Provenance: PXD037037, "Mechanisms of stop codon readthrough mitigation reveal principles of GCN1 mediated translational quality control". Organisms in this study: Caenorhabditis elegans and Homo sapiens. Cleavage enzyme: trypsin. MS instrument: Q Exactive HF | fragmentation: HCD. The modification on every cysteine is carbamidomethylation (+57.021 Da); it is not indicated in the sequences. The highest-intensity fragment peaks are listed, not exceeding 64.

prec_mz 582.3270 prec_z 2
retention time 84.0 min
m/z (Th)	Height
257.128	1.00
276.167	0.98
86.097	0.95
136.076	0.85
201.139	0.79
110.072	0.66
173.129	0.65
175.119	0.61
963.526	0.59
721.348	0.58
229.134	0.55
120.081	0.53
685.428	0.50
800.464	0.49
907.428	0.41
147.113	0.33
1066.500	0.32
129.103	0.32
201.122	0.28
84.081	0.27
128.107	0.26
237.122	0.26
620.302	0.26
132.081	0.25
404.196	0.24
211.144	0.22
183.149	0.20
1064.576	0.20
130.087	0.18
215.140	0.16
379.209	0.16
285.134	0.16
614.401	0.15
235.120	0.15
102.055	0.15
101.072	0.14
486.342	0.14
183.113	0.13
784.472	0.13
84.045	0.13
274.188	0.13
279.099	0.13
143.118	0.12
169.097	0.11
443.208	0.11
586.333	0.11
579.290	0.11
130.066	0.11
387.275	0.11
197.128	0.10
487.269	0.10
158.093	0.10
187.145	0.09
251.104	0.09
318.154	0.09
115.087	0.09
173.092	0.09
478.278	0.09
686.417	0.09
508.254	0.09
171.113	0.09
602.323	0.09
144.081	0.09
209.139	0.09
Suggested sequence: VTYDAQVLVR
Estimated confidence: firm
PTMs: none; Formula: C52H86N14O16; Theoretical neutral mass: 1162.6346 Da; Precursor mass error: +4.1 ppm; Matched intensity: 35%; Cleavages seen: 9 of 9; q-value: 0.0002; From protein: Tnp_DDE_dom domain-containing protein (CELE_F26E4.2, O18686); Protein positions: 95-104; Taxon: Caenorhabditis elegans; Order not shown by the fragments: none
Fragment matches: 84.05 -> imm. Q-NH3; 86.10 -> imm. L/I; 101.07 -> imm. Q; 136.08 -> imm. Y; 158.09 -> y1-NH3; 173.13 -> a2; 175.12 -> y1; 183.11 -> b2-H2O; 201.12 -> b2; 274.19 -> y2; 387.28 -> y3; 486.34 -> y4; 614.40 -> y5; 685.43 -> y6; 800.46 -> y7; 963.53 -> y8; 1064.58 -> y9